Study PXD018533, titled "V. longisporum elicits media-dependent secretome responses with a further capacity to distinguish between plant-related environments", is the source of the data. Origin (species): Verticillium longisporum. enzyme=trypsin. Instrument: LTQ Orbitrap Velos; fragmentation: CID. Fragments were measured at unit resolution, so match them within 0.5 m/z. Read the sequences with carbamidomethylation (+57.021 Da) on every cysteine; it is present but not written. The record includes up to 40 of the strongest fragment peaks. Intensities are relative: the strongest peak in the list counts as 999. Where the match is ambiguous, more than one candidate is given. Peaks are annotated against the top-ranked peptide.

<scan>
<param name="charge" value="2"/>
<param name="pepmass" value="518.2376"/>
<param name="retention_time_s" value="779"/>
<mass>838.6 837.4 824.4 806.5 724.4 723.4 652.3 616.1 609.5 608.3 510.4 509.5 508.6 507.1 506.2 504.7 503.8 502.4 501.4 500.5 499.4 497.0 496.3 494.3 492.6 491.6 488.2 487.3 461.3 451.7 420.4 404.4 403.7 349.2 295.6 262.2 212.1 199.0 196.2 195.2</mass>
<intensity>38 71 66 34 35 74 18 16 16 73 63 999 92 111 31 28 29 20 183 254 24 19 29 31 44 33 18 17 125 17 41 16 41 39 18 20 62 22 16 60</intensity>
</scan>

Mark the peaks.
262.2,y(2)
349.2,y(3)
420.4,y(4)
507.1,y(5)
608.3,y(6)
723.4,y(7)
824.4,y(8)
461.3,y(9)^2
212.1,b(2)
806.5,y(8)-H2O
195.2,b(2)-NH3
509.5,precursor-H2O^2
609.5,y(6) isotope
724.4,y(7) isotope

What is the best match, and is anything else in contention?
- NPTDTSASSR, probability 99%